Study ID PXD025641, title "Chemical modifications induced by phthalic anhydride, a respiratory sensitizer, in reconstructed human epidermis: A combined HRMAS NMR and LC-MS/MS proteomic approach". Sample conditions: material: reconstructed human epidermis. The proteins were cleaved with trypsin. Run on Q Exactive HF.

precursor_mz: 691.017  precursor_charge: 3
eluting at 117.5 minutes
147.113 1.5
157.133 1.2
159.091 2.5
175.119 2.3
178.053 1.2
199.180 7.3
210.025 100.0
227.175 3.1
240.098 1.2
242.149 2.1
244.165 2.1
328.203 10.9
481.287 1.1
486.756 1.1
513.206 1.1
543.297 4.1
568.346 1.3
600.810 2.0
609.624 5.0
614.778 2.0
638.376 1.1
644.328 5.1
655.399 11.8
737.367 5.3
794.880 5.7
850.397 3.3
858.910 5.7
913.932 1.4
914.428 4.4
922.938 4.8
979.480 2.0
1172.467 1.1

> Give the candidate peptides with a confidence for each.
ILQQDWSDLMADPAGVRR
Confidence in the match: high
Other possibilities: none found

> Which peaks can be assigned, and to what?
y6 655.40, y6++ 328.20, a2 199.18, y14++ 794.88, y15++ 858.91, y13++ 737.37, y12++ 644.33, y16++ 922.94, y16-NH3++ 914.43, y10++ 543.30, y15-NH3++ 850.40, b2 227.18, immonium W 159.09, y1 175.12, internal LQ 242.15, y17++ 979.48, y11++ 600.81, y16-H2O++ 913.93, y9++ 486.76, y6-NH3 638.38, internal PAGVR 481.29

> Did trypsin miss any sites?
1: after R17.

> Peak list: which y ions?
y1, y6, y9, y10, y11, y12, y13, y14, y15, y16 and y17.

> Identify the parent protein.
Envoplakin-like protein (EVPLL, A8MZ36), residues 204 to 221 (shared; other genes: 1).

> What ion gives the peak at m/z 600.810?
The ion at m/z 600.810 is y11++, corresponding to the last 11 residues (DLMADPAGVRR), charge 2+.